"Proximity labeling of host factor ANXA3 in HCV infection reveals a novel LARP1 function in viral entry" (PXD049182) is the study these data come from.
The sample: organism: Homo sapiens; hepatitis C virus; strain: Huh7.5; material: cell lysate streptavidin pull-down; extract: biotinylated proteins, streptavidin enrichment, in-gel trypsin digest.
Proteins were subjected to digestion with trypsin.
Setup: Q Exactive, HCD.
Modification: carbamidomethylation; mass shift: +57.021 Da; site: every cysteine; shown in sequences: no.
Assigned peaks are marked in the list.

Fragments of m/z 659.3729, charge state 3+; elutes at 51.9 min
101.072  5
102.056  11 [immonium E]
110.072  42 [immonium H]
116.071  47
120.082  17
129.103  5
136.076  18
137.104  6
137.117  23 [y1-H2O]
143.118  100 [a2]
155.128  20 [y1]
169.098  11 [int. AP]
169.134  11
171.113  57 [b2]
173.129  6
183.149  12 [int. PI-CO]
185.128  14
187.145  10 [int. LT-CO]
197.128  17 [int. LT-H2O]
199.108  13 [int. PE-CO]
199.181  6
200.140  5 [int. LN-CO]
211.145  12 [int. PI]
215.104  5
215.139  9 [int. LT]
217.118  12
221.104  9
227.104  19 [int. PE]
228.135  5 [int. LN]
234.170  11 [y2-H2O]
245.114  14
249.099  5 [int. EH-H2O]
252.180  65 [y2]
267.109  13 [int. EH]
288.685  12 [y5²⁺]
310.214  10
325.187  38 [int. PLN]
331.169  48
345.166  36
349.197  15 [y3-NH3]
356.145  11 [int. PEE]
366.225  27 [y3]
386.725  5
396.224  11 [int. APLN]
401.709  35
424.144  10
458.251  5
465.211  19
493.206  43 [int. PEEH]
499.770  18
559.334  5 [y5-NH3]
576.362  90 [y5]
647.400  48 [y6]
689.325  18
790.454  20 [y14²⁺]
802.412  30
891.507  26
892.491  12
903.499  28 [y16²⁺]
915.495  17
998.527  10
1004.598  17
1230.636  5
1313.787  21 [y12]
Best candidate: VAPEEHPILLTEAPLNPK[Label:13C(6)15N(2)] [probable, 90%]
PTMs: a heavy SILAC label on K18
Elemental formula: C84[13C]6H146N20[15N]2O27
Monoisotopic mass: 1975.0870 Da
Mass error: +5.0 ppm
Explained intensity: 63%
Bonds covered: 8 of 17
Precursor neutral mass: 1975.097 Da